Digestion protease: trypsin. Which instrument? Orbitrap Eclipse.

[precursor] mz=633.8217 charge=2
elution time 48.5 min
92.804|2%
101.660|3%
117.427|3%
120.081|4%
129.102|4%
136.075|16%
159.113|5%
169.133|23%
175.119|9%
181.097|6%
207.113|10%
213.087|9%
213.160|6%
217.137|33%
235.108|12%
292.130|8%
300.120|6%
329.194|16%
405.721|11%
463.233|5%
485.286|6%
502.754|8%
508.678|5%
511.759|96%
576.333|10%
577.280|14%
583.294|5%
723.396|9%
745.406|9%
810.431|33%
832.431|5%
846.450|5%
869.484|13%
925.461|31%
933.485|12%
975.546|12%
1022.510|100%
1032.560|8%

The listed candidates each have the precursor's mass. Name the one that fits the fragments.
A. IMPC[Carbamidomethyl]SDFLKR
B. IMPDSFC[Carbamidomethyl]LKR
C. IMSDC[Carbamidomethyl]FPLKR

Final answer: B, IMPDSFC[Carbamidomethyl]LKR. In terms of matched b and y ions, the counts are 6 for A, 10 for B and 4 for C.

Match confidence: very strong
Assignments:
- 120.081: imm. F
- 175.119: y(1)
- 207.113: internal SF-CO
- 213.087: internal PD
- 217.137: a(2)
- 235.108: internal SF
- 300.120: internal PDS
- 405.721: y(6)^2
- 463.233: y(7)^2
- 502.754: y(8)-H2O^2
- 511.759: y(8)^2
- 576.333: y(4)
- 577.280: y(9)^2
- 723.396: y(5)
- 810.431: y(6)
- 925.461: y(7)
- 1022.510: y(8)